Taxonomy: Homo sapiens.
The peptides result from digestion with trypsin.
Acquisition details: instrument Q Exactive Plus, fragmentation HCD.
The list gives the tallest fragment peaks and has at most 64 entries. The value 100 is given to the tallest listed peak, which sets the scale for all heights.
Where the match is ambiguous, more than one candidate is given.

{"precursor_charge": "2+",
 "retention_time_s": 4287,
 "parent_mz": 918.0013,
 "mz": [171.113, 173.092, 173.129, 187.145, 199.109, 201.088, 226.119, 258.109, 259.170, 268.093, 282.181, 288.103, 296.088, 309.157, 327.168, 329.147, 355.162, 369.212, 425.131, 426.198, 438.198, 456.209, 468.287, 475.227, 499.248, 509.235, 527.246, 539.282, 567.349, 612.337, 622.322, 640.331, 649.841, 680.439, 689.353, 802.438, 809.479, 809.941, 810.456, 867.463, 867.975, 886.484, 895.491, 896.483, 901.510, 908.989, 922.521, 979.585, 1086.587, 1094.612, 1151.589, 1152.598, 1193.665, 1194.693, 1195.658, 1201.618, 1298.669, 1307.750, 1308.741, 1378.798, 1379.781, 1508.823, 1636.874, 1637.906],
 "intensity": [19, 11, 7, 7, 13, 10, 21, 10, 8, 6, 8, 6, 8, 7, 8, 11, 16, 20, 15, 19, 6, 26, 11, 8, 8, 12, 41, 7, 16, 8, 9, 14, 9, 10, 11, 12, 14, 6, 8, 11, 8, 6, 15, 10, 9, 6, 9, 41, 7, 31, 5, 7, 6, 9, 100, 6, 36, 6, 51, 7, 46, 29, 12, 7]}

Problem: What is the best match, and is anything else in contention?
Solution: TPQEAITDGLEIVVSPR[Label:13C(6)15N(4)] 90%

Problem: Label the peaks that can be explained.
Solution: y2 at 282.181, y3 at 369.212, y4 at 468.287, y5 at 567.349, y6 at 680.439, y7 at 809.479, y9 at 979.585, y10 at 1094.612, y11 at 1195.658, y12 at 1308.741, y13 at 1379.781, y14 at 1508.823, y15 at 1636.874, y16 2+ at 867.463, b2 at 199.109, b3 at 327.168, b4 at 456.209, b5 at 527.246, b6 at 640.331, y15-H2O 2+ at 809.941, b3-H2O at 309.157, b4-H2O at 438.198, b5-H2O at 509.235, b6-H2O at 622.322, a2 at 171.113, a6 at 612.337, parent-H2O 2+ at 908.989, int EA-CO at 173.092, int EA at 201.088, int PQ at 226.119, int QE at 258.109, int QEA at 329.147, int PQE at 355.162, int PQEA at 426.198, int PQEAI at 539.282

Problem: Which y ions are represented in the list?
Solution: y2, y3, y4, y5, y6, y7, y9, y10, y11, y12, y13, y14, y15 and y16.

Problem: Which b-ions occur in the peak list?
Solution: b2, b3, b4, b5 and b6.